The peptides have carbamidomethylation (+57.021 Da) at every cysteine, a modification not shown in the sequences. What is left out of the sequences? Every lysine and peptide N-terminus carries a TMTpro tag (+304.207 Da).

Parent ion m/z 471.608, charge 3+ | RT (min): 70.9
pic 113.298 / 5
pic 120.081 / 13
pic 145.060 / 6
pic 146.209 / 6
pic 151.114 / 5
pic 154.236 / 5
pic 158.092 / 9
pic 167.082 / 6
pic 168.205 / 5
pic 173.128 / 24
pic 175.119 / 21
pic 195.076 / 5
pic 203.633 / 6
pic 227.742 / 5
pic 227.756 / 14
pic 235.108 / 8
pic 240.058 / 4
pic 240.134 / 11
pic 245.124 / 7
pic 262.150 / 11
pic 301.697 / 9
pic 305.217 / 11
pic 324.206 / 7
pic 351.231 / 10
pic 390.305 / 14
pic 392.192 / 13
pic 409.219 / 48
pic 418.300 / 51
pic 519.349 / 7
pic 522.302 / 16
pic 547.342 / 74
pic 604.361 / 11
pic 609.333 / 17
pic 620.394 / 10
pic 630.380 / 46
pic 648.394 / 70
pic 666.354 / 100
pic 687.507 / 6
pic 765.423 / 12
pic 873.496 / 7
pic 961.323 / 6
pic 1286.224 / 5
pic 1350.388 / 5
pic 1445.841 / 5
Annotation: {"Imm-F": 120.081, "internal GS": 145.060, "y(1)-NH3+": 158.092, "y(1)+": 175.119, "internal FS": 235.108, "y(2)-NH3+": 245.124, "y(2)+": 262.150, "a(1)+": 390.305, "y(3)-NH3+": 392.192, "y(3)+": 409.219, "b(1)+": 418.300, "a(2)+": 519.349, "y(4)+": 522.302, "b(2)+": 547.342, "y(5)+": 609.333, "a(3)+": 620.394, "b(3)-H2O+": 630.380, "b(3)+": 648.394, "y(6)+": 666.354, "y(7)+": 765.423, "b(6)-H2O+": 873.496}
Assignment: LETVGSIFSR
Conf.: 99%
PTMs: only the fixed ones
Formula: C57[13C]7H106N14[15N]2O19
Bonds covered: 9 of 9
Taxon: Homo sapiens
Order not shown by the fragments: none

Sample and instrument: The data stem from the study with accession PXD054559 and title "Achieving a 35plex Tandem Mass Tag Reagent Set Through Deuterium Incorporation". Species of origin: Homo sapiens. The sample: material: cells. Proteolysis was carried out with trypsin. The technique used to fragment the peptides was HCD.